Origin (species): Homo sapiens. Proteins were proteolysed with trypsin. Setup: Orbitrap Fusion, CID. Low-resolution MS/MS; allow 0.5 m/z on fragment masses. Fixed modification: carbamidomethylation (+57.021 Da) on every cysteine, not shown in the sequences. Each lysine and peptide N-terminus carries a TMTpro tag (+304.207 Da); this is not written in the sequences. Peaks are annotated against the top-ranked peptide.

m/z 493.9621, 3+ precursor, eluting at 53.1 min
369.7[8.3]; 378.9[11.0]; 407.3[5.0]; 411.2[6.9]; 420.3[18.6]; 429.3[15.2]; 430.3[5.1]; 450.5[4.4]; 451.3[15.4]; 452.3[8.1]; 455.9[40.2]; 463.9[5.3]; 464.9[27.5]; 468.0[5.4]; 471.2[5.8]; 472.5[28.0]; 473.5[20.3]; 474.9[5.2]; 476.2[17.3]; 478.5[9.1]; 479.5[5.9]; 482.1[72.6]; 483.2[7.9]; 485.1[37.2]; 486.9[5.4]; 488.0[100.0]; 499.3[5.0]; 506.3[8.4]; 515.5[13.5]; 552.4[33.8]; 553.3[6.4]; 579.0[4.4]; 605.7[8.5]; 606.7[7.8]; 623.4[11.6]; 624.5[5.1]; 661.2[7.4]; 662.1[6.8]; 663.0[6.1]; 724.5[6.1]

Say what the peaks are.
451.3 is y1 | 552.4 is y2 | 623.4 is y3 | 724.5 is y4 | 499.3 is b2 | 378.9 is b5^2 | 429.3 is b6^2 | 464.9 is b7^2 | 515.5 is b8^2 | 420.3 is b6-H2O^2 | 455.9 is b7-H2O^2 | 506.3 is b8-H2O^2 | 488.0 is parent-H2O^3 | 553.3 is y2 iso1 | 624.5 is y3 iso1

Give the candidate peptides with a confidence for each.
GHVGTTATK (0.98)

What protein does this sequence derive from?
Target of rapamycin complex 2 subunit MAPKAP1 (MAPKAP1, Q9BPZ7), residues 167 to 175.

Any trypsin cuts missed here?
Count: 0.

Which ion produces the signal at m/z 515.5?
m/z 515.5 = b8^2; the first 8 residues (GHVGTTAT), charge 2+.